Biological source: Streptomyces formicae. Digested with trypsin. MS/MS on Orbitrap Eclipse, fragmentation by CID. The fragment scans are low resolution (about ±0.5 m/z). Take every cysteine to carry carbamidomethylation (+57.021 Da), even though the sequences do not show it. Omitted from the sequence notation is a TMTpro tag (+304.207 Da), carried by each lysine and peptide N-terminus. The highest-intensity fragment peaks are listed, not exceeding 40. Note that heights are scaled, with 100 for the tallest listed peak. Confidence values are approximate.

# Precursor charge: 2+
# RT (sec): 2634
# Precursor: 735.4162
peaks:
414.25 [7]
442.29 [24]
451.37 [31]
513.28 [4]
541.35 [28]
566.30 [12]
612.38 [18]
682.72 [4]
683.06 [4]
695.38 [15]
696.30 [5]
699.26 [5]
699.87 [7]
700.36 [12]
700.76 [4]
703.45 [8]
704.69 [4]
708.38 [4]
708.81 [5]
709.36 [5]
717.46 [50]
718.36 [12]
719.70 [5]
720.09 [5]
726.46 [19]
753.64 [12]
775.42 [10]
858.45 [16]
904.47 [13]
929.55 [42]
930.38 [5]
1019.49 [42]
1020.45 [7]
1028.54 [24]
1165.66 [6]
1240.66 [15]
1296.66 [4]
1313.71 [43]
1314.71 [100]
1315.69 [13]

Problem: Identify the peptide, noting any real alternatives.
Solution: HVAYEDK, probability 99%

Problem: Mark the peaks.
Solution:
451.37	y1
566.30	y2
695.38	y3
858.45	y4
929.55	y5
1028.54	y6
442.29	b1
541.35	b2
612.38	b3
775.42	b4
904.47	b5
1019.49	b6
414.25	a1
513.28	a2
726.46	precursor-H2O 2+
696.30	y3 iso1
930.38	y5 iso1
1020.45	b6 iso1

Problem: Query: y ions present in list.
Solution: y1, y2, y3, y4, y5 and y6.